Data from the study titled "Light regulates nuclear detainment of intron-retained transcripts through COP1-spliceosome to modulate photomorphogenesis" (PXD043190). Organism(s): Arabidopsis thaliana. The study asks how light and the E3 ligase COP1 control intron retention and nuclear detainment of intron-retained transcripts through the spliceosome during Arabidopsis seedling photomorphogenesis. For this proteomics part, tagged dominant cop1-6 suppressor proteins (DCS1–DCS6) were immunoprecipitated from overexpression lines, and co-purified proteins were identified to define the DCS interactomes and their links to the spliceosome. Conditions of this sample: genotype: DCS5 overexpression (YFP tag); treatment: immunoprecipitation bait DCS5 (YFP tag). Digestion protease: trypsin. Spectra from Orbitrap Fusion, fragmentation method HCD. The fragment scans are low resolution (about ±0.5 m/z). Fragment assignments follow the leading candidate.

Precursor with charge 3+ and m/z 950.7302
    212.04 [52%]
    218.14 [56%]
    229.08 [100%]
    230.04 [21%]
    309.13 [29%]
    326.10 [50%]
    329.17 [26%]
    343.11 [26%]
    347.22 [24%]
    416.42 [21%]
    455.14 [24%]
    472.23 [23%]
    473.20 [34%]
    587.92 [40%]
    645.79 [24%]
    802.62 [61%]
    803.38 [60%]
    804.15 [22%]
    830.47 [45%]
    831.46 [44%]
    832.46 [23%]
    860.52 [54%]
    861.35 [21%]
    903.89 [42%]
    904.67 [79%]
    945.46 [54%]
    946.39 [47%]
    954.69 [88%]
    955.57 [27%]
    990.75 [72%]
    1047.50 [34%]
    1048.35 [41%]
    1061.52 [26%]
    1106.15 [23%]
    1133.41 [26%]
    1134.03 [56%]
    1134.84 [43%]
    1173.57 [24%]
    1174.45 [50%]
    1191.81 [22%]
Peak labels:
- y2 +AK, 218.14
- y3 +E, 347.22
- y7, 830.47
- y8 +D, 945.46
- y10 +LD, 1173.57
- y14++, 802.62
- y16++ +SD, 903.89
- y21++, 1133.41
- b2 +NN, 229.08
- b3 +N, 343.11
- b4 +E, 472.23
- y3-H2O, 329.17
- b2-NH3, 212.04
- b3-NH3, 326.10
- b4-NH3, 455.14
Match: NNNENGDDATSDGEEDLDDLRVDEAK
Confidence: highly likely, 90%
PTMs: none
Calculated monoisotopic mass: 2849.1707 Da
Error: -0.7 ppm
Intensity explained: 39%
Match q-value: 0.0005